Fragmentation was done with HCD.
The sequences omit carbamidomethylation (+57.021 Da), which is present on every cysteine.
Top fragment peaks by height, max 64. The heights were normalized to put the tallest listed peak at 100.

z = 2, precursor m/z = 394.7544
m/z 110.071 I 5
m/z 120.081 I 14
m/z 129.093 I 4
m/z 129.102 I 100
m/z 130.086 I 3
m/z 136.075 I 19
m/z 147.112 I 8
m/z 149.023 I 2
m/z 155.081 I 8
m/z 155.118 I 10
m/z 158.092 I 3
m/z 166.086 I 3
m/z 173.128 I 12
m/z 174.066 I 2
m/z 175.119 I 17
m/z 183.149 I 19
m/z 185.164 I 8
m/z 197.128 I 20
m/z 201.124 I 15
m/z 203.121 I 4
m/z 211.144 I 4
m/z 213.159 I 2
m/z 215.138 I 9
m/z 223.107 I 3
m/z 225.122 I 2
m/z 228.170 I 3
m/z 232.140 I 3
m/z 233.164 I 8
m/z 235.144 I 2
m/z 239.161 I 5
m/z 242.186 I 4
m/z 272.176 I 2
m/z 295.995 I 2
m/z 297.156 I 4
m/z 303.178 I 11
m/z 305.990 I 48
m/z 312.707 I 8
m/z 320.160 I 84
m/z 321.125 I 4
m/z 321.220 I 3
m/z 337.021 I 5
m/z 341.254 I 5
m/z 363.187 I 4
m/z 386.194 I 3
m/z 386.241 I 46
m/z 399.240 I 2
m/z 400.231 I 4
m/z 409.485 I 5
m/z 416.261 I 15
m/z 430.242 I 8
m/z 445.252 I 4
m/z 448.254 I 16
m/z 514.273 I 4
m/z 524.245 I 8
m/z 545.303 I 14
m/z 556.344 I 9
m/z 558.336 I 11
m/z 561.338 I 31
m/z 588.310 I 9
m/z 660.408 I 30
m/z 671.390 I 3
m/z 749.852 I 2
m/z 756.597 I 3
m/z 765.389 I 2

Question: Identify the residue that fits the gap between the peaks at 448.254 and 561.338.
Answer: Gap of 113.084 observed, consistent with residue mass 113.084 for leucine or isoleucine (L/I).

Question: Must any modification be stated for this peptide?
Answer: No reportable modification.

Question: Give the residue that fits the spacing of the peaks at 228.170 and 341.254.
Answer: Peak-to-peak difference 113.084; matches leucine or isoleucine (L/I), residue mass 113.084.

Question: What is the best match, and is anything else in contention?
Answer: KVIKPGF, 99%

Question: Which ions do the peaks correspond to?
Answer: 120.081 imm. F | 166.086 y1 | 211.144 b2-NH3 | 223.107 y2 | 228.170 b2 | 320.160 y3 | 341.254 b3 | 386.241 precursor-NH3^2 | 430.242 y4-H2O | 448.254 y4 | 561.338 y5 | 660.408 y6